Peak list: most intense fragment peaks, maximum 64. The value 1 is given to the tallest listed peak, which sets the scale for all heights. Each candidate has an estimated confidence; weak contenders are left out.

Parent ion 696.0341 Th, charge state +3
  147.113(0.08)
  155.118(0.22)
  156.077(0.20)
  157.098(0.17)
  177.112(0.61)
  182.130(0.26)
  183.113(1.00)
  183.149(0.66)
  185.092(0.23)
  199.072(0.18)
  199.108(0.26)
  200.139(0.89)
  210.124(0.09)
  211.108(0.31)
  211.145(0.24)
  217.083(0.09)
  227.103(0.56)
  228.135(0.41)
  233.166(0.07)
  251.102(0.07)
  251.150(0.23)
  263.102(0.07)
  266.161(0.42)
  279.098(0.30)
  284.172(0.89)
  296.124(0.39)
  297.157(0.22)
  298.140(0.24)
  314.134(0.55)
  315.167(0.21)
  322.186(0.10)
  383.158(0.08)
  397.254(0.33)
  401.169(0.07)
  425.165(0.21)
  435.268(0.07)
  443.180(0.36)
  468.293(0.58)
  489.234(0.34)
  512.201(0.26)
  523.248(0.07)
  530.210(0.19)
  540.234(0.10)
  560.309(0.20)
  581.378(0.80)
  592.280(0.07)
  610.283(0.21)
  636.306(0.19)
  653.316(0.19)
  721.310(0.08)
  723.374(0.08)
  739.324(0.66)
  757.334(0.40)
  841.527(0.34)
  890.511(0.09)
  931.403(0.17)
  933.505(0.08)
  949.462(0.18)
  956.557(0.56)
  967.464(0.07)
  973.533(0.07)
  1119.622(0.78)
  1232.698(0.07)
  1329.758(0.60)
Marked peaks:
y1 147.113
internal-SP-CO 157.098
internal-PI-CO 183.149
internal-SP 185.092
internal-ES-H2O 199.072
internal-PE-CO 199.108
a2 200.139
b2-H2O 210.124
b2-NH3 211.108
internal-PI 211.145
internal-ES 217.083
internal-PE 227.103
b2 228.135
internal-YD-CO 251.102
internal-LH 251.150
internal-DF 263.102
y2-H2O 266.161
internal-YD 279.098
y2 284.172
internal-SPE-H2O 296.124
b3-H2O 297.157
b3-NH3 298.140
internal-SPE 314.134
b3 315.167
internal-ALH 322.186
y3 397.254
internal-SPES 401.169
internal-PESE 443.180
y4 468.293
internal-PIYD 489.234
b5-H2O 523.248
internal-PESEP 540.234
y9++ 560.309
y5 581.378
b6-H2O 610.283
internal-PIYDF 636.306
internal-PESEPI 653.316
b7-H2O 739.324
b7 757.334
y7 841.527
b9-H2O 949.462
y8 956.557
b9 967.464
y9 1119.622
y10 1232.698
y11 1329.758
Rank 1: QVSPESEPIYDFIIALHK - 99%
Elemental formula: C97H148N22O29 | Calculated monoisotopic mass: 2085.0783 Da | Error: +1.1 ppm | Bond coverage: 12 of 17

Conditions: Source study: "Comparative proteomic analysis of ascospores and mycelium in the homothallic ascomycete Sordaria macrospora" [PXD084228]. Source organism: Sordaria macrospora. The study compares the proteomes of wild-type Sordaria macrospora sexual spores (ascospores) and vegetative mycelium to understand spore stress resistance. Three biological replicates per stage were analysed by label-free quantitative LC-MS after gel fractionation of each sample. Conditions of this sample: genotype: wild type; medium: SWG medium. Proteolytic enzyme: trypsin. Instrument: Q Exactive HF, HCD.